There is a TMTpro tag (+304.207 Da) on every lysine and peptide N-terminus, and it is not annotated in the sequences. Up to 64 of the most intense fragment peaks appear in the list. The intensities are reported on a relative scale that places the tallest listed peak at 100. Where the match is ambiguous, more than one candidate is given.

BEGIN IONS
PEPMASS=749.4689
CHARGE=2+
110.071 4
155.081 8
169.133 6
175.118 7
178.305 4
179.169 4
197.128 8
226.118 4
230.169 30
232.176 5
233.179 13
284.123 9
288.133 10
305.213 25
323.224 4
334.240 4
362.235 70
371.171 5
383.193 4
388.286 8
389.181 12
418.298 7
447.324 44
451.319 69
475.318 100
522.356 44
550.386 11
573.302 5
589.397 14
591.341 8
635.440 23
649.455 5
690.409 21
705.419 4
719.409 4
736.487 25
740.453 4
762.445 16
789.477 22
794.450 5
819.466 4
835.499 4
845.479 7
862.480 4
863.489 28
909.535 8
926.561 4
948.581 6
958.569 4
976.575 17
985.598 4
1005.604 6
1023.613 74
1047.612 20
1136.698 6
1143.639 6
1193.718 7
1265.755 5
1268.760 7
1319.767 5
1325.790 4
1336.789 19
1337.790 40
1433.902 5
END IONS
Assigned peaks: int(PW[Trp->Kynurenin]) (288.133) | intact tag (305.213) | a1 (334.240) | b1 (362.235) | int(PW[Trp->Kynurenin]T-H2O) (371.171) | int(PW[Trp->Kynurenin]T) (389.181) | a2 (447.324) | y1 (451.319) | b2 (475.318) | y2 (522.356) | int(PW[Trp->Kynurenin]TLA) (573.302) | y3 (635.440) | y4 (736.487) | b4 (762.445) | a5 (835.499) | b5-H2O (845.479) | b5 (863.489) | y5-NH3 (909.535) | y5 (926.561) | a6 (948.581) | b6-H2O (958.569) | b6 (976.575) | y6-H2O (1005.604) | y6 (1023.613) | b7 (1047.612) | y7 (1136.698)
Potential peptides:
1. GLPW[Trp->Kynurenin]TLAK 0.90
Theoretical neutral mass: 1496.9212 Da; Precursor error: +1.4 ppm; Intensity explained: 66%; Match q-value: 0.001; Neutral mass: 1496.923 Da

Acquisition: Organism of origin: Mus musculus. Cleavage enzyme: trypsin. Note that the instrument was Orbitrap Fusion Lumos.